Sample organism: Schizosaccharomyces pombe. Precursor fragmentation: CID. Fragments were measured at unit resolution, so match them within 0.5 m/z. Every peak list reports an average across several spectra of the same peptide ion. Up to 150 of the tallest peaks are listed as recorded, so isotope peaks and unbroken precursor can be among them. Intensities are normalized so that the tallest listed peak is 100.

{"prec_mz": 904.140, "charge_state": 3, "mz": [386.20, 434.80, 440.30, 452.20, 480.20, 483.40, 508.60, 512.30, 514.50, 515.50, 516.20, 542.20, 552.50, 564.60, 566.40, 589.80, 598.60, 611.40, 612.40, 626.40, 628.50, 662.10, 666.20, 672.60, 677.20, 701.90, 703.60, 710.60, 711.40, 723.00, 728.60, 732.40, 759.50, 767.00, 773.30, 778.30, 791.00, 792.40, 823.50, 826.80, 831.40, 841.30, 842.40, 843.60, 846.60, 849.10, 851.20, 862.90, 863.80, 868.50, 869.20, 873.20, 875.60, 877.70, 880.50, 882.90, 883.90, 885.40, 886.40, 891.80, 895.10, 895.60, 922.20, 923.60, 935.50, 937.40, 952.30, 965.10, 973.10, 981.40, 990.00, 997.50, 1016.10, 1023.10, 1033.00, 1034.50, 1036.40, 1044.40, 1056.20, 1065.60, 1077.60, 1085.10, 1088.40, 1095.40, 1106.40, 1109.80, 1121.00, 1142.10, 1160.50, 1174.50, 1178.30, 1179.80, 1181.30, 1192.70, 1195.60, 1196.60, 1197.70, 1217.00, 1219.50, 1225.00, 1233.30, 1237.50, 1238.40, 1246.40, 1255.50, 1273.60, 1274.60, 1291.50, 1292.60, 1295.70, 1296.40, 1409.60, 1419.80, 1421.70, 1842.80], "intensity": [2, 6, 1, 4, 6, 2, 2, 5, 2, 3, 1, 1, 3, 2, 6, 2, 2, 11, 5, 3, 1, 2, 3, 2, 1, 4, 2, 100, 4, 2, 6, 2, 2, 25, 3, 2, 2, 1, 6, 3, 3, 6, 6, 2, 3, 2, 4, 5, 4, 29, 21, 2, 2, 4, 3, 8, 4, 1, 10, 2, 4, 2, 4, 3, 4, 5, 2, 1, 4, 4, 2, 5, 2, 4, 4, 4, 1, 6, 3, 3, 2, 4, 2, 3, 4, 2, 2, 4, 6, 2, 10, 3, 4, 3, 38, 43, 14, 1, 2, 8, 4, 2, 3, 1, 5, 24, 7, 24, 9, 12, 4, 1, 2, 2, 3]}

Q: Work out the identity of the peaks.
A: 868.50 y8, 981.40 y9, 1095.40 y10, 1419.80 y14, 710.60 y14++, 767.00 y15++, 823.50 y16++, 937.40 y18++, 973.10 y19++, 1178.30 b11, 1291.50 b12, 1842.80 b18, 1034.50 b21++, 1160.50 b11-H2O, 1273.60 b12-H2O, 1274.60 b12-H2O isotope, 1292.60 b12 isotope

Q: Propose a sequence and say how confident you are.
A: YTSESVVADLLIPAGVNLPGAQEPNR
Reliability: 0.99

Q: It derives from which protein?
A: Uncharacterized RNA-binding protein C644.16 (SPAC644.16, Q9P6P7), residues 212 to 237.

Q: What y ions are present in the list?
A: y8, y9, y10, y14, y15, y16, y18 and y19.